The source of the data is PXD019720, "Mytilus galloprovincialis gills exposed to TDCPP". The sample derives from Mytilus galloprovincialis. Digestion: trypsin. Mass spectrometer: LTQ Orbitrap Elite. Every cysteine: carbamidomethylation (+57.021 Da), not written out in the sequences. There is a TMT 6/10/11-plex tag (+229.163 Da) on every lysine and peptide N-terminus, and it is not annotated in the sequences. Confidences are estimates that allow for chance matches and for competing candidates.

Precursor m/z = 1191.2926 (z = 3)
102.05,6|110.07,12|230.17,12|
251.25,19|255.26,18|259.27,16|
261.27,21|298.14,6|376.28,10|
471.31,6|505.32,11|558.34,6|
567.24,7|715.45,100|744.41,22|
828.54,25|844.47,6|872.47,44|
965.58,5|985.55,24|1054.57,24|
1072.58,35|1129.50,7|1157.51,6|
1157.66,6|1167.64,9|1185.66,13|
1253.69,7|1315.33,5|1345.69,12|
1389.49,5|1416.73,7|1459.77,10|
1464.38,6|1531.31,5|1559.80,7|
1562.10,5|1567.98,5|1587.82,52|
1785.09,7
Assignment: AGISGEQLSICLEPEAASLYCQHLPIEK
Probability: 0.99
Error: +2.6 ppm
Matched intensity: 75%
Bond coverage: 16 of 27
Observed mass: 3570.856 Da
Annotated peaks:
102.05,6 <immonium E>|110.07,12 <immonium H>|230.17,12 <whole tag>|
251.25,19 <none>|255.26,18 <none>|259.27,16 <none>|
261.27,21 <none>|298.14,6 <int. PEA>|376.28,10 <y1>|
471.31,6 <b3>|505.32,11 <y2>|558.34,6 <b4>|
567.24,7 <none>|715.45,100 <y4>|744.41,22 <b6>|
828.54,25 <y5>|844.47,6 <a7>|872.47,44 <b7>|
965.58,5 <y6>|985.55,24 <b8>|1054.57,24 <b9-H2O>|
1072.58,35 <b9>|1129.50,7 <none>|1157.51,6 <none>|
1157.66,6 <a10>|1167.64,9 <b10-H2O>|1185.66,13 <b10>|
1253.69,7 <y8>|1315.33,5 <none>|1345.69,12 <b11>|
1389.49,5 <none>|1416.73,7 <y9>|1459.77,10 <none>|
1464.38,6 <none>|1531.31,5 <none>|1559.80,7 <none>|
1562.10,5 <none>|1567.98,5 <none>|1587.82,52 <b13>|
1785.09,7 <none>